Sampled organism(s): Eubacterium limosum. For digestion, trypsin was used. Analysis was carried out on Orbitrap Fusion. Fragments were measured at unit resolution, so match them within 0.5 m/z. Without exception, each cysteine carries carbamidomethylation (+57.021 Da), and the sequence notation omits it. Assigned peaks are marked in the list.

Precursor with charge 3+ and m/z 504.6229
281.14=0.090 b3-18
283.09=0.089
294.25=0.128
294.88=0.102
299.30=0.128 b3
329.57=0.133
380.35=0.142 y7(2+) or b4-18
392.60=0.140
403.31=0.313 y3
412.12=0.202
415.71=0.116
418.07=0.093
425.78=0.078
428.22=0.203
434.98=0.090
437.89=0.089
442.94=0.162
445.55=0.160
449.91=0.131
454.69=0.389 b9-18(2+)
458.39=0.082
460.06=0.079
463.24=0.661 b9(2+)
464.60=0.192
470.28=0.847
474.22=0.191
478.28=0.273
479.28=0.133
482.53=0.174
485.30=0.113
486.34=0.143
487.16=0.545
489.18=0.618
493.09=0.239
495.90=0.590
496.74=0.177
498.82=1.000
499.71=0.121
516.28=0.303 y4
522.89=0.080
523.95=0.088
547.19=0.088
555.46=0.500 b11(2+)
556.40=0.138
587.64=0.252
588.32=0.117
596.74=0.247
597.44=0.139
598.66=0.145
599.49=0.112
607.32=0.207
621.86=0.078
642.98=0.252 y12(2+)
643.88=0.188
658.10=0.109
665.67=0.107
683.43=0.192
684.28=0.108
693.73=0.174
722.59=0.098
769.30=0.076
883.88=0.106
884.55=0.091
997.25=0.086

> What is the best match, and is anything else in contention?
NLAVIIETAAINNR (0.99)

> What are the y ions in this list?
y3, y4 and y12.